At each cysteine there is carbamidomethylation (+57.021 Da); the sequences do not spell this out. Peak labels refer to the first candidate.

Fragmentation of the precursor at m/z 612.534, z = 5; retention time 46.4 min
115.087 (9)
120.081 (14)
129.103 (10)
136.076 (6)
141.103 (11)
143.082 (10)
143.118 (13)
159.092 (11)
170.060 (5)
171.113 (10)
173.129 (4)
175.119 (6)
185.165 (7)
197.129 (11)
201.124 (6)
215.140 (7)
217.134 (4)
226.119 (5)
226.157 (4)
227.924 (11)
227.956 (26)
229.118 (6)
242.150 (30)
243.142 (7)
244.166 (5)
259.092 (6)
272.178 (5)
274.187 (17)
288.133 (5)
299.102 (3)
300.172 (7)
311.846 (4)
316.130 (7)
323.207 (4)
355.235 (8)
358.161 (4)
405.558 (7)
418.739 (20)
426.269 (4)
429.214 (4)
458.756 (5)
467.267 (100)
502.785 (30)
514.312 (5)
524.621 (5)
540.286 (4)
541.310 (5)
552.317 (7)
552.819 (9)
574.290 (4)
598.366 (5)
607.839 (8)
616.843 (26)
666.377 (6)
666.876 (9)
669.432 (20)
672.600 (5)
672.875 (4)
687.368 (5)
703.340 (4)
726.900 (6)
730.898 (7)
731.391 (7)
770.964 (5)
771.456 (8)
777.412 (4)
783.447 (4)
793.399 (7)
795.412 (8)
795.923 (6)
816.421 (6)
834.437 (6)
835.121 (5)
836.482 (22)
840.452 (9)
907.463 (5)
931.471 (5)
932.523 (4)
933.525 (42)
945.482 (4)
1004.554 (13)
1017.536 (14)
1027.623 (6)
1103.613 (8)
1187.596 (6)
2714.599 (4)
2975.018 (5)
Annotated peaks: a2 = 115.087 | immonium F = 120.081 | b2 = 143.082 | int AV-CO = 143.118 | immonium W = 159.092 | int AV = 171.113 | int SI-CO = 173.129 | y1 = 175.119 | int SI = 201.124 | int KP = 226.157 | int EV = 229.118 | b3 = 242.150 | int EE = 259.092 | int LW-CO = 272.178 | y2 = 274.187 | int WE-CO = 288.133 | int LW = 300.172 | y8^3 = 311.846 | int WE = 316.130 | int PPK = 323.207 | b4 = 355.235 | int EEV = 358.161 | y7^2 = 418.739 | int LWE = 429.214 | y8-NH3^2 = 458.756 | y8^2 = 467.267 | y9^2 = 502.785 | y4 = 540.286 | b5 = 541.310 | y10^2 = 552.317 | b10-H2O^2 = 552.819 | int PFSIE = 574.290 | y11-H2O^2 = 607.839 | y11^2 = 616.843 | y12^2 = 666.377 | y12^2 13C = 666.876 | b13-NH3^2 = 726.900 | y13^2 = 730.898 | b7 = 783.447 | y14^2 = 795.412 | y7 = 836.482 | b23^3 = 840.452 | y8 = 933.525 | y9 = 1004.554 | y18^2 = 1017.536 | y10 = 1103.613
Sequence: AAVLWEINKPFSIEEVEVAPPKAHEVR (confidence 99%)
Modified residues: none; Theoretical neutral mass: 3057.6288 Da; Intensity explained: 67%; Bonds covered: 17 of 26; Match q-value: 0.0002; Protein match: Alcohol dehydrogenase 1 (GW7_08459, G5AVQ9); Observed mass: 3057.634 Da; Stretches of unproven order: E6-I7, N8-K9, P10-I13, P21-A23, H24-E25

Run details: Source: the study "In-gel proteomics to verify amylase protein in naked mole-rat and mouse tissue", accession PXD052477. Species in the dataset: Mus musculus and Heterocephalus glaber. Conditions of this sample: extract: in-gel tryptic digest. Digestion enzyme: trypsin. The measurements used Orbitrap Exploris 480 as the mass spectrometer and HCD for fragmentation.